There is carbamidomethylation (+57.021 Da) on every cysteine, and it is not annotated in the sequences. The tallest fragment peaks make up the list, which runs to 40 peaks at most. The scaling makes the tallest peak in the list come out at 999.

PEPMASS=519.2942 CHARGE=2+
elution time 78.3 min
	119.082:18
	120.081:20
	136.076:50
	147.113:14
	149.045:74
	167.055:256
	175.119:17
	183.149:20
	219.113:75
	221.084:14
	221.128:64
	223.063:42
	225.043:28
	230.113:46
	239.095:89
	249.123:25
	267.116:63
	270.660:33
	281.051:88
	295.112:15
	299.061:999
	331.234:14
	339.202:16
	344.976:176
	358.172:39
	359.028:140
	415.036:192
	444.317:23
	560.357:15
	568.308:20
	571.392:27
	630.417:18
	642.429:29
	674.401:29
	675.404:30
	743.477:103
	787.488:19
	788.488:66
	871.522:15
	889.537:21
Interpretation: YMTAGLLLR
Certainty: fairly high
Other contenders: none
Calculated mass: 1036.5739 Da
Cleavages seen: 4 of 8
Order not fixed by the main ion series: Y1-M2, G5-L8
Peak annotations: immonium Y at 136.076 | y1+ at 175.119 | a2+ at 267.116 | b2+ at 295.112 | y5+ at 571.392 | y6+ at 642.429 | y7+ at 743.477

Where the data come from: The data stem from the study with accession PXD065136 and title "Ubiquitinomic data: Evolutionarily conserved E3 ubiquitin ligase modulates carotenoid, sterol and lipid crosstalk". The sample was taken from Phaffia rhodozyma. Sample details: strain: CBS 6938; material: cells; time: 12 h culture; extract: K-ε-GG ubiquitin remnant peptide enrichment. The proteins were cleaved with trypsin. Mass spectrometer: Q Exactive HF-X. Fragmentation method: HCD.